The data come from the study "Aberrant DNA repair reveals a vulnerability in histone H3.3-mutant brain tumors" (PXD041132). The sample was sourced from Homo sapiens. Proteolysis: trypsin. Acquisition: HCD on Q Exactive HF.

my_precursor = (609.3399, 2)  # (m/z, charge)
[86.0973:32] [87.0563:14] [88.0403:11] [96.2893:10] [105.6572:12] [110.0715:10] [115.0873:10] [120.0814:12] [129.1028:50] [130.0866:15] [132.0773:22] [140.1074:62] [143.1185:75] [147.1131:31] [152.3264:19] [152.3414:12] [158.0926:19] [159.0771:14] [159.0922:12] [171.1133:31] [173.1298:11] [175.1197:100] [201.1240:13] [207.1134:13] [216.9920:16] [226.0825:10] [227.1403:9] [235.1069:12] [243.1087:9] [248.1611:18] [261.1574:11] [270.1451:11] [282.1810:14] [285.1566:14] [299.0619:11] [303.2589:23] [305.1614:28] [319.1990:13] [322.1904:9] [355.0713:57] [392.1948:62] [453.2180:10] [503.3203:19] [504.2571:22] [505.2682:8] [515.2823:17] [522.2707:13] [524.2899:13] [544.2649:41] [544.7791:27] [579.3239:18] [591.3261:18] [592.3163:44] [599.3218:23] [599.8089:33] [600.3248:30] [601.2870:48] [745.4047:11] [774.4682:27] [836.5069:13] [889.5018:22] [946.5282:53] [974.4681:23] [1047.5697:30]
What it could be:
1. GLTGDSK(+56.03)K(+56.03)ATK (0.90)
Mods: propionylation on K7 and propionylation on K8
Calculated mass: 1216.6663 Da
Mass error: -0.9 ppm
Explained intensity: 31%
Backbone bonds with an ion: 8 of 10
Organism: Homo sapiens
Order not fixed by the main ion series: G1-L2, S6-K7
Ion assignments: 86.0973 [imm. L/I], 88.0403 [imm. D], 129.1028 [y1-H2O], 130.0866 [y1-NH3], 143.1185 [a2], 147.1131 [y1], 171.1133 [b2], 248.1611 [y2], 319.1990 [y3], 503.3203 [y4], 515.2823 [y9-H2O 2+], 524.2899 [y9 2+], 774.4682 [y6], 889.5018 [y7], 946.5282 [y8], 1047.5697 [y9]